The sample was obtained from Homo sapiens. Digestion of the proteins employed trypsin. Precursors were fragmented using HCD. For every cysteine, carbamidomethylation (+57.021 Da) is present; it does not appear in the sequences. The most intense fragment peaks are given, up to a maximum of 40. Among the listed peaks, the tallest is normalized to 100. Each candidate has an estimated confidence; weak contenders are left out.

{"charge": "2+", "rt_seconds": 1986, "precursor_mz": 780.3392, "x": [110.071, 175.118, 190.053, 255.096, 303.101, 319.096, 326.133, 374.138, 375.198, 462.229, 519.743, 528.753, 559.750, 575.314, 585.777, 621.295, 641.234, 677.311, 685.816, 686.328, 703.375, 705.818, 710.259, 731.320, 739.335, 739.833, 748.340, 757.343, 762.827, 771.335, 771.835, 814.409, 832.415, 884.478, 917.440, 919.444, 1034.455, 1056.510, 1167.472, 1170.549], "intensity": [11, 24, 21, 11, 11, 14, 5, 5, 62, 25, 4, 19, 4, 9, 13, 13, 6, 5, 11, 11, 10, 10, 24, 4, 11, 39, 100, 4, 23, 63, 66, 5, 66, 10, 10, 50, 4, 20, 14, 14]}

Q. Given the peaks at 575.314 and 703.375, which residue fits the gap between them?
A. A difference of 128.061 is observed; it matches glutamine (Q), residue mass 128.059.

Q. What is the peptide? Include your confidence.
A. [+42.0106]-M[+15.9949]EANHSEQLSAER
Chance of being right: 0.99

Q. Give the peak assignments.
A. {"Imm-H": 110.071, "y1": 175.118, "b1": 190.053, "b2-CH4SO": 255.096, "b2": 319.096, "b3-CH4SO": 326.133, "y3": 375.198, "y4": 462.229, "y9++": 528.753, "y5": 575.314, "y10++": 585.777, "y11++": 621.295, "b5": 641.234, "y12-NH3++": 677.311, "y12++": 685.816, "y6": 703.375, "b6-H2O": 710.259, "p-CH4SO++": 748.340, "p-H2O++": 771.335, "p-NH3++": 771.835, "y7-H2O": 814.409, "y7": 832.415, "y8": 919.444, "b9-CH4SO": 1034.455, "y9": 1056.510, "b10-H2O": 1167.472, "y10": 1170.549}

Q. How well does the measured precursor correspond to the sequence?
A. Calculated m/z 780.3414 implies an error of -2.8 ppm.